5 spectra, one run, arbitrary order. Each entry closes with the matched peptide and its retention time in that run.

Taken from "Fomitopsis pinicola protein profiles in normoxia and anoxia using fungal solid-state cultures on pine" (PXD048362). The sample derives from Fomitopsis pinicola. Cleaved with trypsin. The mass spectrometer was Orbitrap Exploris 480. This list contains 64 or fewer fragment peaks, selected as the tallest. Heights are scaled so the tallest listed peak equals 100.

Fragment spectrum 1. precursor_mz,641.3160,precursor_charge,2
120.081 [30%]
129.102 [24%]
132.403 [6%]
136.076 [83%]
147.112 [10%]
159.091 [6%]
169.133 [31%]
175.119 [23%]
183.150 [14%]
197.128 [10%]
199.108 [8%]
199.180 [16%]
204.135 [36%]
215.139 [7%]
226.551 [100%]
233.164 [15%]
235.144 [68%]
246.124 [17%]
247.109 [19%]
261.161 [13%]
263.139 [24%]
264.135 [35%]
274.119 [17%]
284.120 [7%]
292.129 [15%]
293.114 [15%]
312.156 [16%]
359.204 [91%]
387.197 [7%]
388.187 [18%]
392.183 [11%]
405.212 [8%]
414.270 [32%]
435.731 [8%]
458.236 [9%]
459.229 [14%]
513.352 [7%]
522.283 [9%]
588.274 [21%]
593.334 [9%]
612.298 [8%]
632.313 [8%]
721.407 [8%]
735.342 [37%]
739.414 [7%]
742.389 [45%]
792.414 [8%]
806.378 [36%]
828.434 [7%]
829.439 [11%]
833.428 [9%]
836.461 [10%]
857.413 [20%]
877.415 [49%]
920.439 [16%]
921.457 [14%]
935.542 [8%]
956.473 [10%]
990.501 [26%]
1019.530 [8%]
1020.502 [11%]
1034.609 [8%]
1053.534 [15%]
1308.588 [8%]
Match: QYIAAFGGDPSR
Est. probability: 99%
Competing matches: none
Peak labels:
359.204,y3
136.076,Imm-Y
877.415,y9
735.342,y7
806.378,y8
264.135,a2
120.081,Imm-F
990.501,y10
175.119,y1
588.274,y6
388.187,b3-NH3
274.119,b2-H2O
292.129,b2
459.229,b4-NH3
458.236,b4-H2O
632.313,precursor-H2O++
405.212,b3
RT: 46.4 min

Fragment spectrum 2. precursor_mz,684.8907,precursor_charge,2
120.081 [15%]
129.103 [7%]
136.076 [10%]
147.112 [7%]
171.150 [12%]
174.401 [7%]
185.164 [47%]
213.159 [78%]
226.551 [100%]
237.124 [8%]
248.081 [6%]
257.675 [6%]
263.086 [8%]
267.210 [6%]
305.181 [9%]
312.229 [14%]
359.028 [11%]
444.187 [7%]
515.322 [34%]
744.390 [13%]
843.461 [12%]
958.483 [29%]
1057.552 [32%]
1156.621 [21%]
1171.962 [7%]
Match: VLVVDVNDPLASK
Est. probability: 99%
Competing matches: none
Peak labels:
213.159,b2
185.164,a2
515.322,y5
1057.552,y10
958.483,y9
1156.621,y11
312.229,b3
744.390,y7
843.461,y8
305.181,y3
129.103,y1-H2O
147.112,y1
RT: 68.0 min

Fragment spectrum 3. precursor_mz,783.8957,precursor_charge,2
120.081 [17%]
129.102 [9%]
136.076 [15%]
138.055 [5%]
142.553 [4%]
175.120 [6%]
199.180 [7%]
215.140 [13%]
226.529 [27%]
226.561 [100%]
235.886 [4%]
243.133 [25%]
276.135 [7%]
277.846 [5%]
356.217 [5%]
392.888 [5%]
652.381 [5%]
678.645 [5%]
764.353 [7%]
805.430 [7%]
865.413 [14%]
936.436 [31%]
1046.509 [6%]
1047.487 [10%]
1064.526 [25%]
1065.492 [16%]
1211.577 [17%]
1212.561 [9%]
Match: ELLFQATSEEMIR
Est. probability: 99%
Competing matches: none
Peak labels:
936.436,y8
243.133,b2
1211.577,y10
120.081,Imm-F
865.413,y7
215.140,a2
1047.487,y9-NH3
764.353,y6
175.120,y1
1046.509,y9-H2O
356.217,b3
RT: 76.0 min

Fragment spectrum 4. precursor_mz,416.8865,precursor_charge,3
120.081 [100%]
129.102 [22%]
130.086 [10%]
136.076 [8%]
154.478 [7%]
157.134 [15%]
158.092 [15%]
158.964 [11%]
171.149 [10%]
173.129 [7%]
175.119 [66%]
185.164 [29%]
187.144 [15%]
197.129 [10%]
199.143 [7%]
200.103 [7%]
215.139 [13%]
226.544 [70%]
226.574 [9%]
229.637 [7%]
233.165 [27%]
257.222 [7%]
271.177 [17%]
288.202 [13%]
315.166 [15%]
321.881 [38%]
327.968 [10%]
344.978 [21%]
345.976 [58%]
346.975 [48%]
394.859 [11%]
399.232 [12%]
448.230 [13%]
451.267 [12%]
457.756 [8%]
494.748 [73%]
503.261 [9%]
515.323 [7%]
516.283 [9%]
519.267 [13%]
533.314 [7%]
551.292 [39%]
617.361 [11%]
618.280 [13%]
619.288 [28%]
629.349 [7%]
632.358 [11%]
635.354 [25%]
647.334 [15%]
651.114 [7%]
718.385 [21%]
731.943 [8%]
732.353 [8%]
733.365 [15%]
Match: FLSNRDNNIR
Est. probability: 99%
Competing matches: none
Peak labels:
120.081,Imm-F
494.748,y8++
175.119,y1
551.292,y9++
233.165,a2
271.177,y2-NH3
733.365,b6
158.092,y1-NH3
315.166,internal LSN
288.202,y2
516.283,y4
RT: 18.5 min

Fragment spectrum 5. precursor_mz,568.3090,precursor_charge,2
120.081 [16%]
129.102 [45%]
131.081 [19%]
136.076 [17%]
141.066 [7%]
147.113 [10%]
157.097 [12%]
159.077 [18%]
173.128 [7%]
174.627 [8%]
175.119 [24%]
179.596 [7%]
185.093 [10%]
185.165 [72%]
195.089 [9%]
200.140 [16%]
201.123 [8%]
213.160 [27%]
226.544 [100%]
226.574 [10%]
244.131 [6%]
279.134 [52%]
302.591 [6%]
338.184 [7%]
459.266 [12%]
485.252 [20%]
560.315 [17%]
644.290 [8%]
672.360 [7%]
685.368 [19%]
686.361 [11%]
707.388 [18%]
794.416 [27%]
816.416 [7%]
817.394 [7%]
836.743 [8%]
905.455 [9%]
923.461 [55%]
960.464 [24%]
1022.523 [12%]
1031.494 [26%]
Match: LVESFTAVNR
Est. probability: 99%
Competing matches: none
Peak labels:
185.165,a2
923.461,y8
794.416,y7
213.160,b2
175.119,y1
707.388,y6
560.315,y5
120.081,Imm-F
1022.523,y9
459.266,y4
905.455,y8-H2O
Probably mixed in: ASGTNDKAGSMSIFYR [z=3] - b2 159.077, y2 338.184, y3 485.252, y5 685.368, y8 960.464, y9 1031.494
RT: 41.1 min